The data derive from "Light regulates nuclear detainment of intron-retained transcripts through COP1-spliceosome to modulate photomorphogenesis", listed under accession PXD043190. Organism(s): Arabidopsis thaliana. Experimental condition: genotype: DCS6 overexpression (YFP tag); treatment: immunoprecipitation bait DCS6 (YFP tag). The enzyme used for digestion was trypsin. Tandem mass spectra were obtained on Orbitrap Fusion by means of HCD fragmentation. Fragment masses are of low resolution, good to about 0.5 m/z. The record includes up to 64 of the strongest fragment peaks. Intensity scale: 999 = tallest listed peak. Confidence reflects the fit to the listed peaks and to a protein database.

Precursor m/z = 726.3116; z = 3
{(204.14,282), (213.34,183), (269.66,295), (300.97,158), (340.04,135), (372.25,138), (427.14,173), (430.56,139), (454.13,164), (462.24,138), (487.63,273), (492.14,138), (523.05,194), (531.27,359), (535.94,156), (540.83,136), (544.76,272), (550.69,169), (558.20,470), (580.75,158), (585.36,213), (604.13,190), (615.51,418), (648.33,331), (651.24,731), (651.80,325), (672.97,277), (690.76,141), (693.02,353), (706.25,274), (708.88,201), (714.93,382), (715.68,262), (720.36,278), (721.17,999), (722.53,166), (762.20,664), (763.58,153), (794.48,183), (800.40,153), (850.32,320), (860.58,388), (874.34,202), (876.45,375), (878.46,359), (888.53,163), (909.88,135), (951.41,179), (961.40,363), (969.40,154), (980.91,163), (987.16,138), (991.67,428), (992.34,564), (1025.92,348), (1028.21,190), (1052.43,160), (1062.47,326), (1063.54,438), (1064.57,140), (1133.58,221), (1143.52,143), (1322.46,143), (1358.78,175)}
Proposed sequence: KEGDGGKGEGEAADNGGGEEEGK [probable, 90%]
Mass error: -1.0 ppm | Matched intensity: 26% | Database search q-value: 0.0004 | Neutral mass: 2175.913 Da | Order not shown by the fragments: K1-D4, G5-E11, A13-D14, G18-E19, G22-K23
Assignments: 204.14 = y2; 462.24 = y4; 523.05 = b11(2+) or y11-H2O(2+); 558.20 = b12(2+); 648.33 = y6; 651.24 = b14(2+); 720.36 = precursor-H2O(3+); 762.20 = y8; 874.34 = y19(2+); 876.45 = y9; 951.41 = y21-H2O(2+); 1062.47 = y11; 1133.58 = y12